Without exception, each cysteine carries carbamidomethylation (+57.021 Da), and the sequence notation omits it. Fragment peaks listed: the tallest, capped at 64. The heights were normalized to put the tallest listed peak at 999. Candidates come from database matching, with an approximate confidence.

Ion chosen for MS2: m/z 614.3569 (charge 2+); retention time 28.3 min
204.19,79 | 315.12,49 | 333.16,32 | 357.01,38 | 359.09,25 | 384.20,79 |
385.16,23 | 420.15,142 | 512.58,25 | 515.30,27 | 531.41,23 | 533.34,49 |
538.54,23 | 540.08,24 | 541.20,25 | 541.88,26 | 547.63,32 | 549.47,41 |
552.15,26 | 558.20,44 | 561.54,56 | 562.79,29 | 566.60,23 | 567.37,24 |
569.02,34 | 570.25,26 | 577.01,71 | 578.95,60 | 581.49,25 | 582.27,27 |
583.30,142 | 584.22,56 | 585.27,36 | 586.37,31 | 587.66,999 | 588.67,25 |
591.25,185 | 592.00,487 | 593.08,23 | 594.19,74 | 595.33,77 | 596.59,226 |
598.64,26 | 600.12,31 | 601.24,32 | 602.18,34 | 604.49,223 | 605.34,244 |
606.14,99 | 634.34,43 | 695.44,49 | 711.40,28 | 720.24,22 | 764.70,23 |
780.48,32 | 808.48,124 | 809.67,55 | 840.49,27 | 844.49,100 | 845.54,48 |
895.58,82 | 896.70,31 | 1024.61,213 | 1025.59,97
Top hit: unidentified
Measured neutral mass: 1226.699 Da

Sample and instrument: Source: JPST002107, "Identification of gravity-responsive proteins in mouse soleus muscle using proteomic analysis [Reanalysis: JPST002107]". The sample material stems from Mus musculus. Proteins were cut into peptides with trypsin. The mass spectrometer used was LTQ Orbitrap Elite, with CID as the fragmentation method. Fragment tolerance: 0.5 m/z.